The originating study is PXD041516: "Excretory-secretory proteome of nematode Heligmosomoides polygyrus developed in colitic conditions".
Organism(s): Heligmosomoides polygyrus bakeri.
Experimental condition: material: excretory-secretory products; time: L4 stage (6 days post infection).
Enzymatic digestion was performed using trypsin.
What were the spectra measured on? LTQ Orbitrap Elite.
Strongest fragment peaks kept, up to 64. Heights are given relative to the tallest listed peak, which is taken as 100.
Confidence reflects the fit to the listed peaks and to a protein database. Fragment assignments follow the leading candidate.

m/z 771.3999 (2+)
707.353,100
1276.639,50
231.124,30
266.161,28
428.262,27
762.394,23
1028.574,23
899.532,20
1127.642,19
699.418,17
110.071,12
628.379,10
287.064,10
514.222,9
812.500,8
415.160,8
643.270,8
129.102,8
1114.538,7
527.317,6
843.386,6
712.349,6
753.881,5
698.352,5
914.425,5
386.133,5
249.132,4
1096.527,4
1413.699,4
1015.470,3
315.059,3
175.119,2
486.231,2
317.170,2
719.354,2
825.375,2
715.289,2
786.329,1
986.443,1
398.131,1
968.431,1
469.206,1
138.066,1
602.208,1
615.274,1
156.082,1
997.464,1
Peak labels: 175.12: y1, 428.26: y4, 628.38: y6, 699.42: y7, 812.50: y8, 899.53: y9, 1028.57: y10, 1127.64: y11, 1276.64: y12, 1413.70: y13, 707.35: y13++, 266.16: b2, 415.16: b3, 514.22: b4, 643.27: b5, 843.39: b7, 914.43: b8, 1015.47: b9, 1114.54: b10, 698.35: y13-H2O++, 249.13: b2-NH3, 398.13: b3-NH3, 825.38: b7-H2O, 997.46: b9-H2O, 1096.53: b10-H2O, 486.23: a4, 615.27: a5, 762.39: parent-H2O++, 287.06: int. HC[Methylthio], 386.13: int. HC[Methylthio]V, 110.07: immonium H
Candidates: {"KHC[Methylthio]VESLATVPVGR": "99%"}
Formula: C65H112N20O19S2 | Calculated monoisotopic mass: 1540.7854 Da | Precursor error: -0.1 ppm | Intensity explained: 85% | Organism: Heligmosomoides polygyrus | Observed mass: 1540.785 Da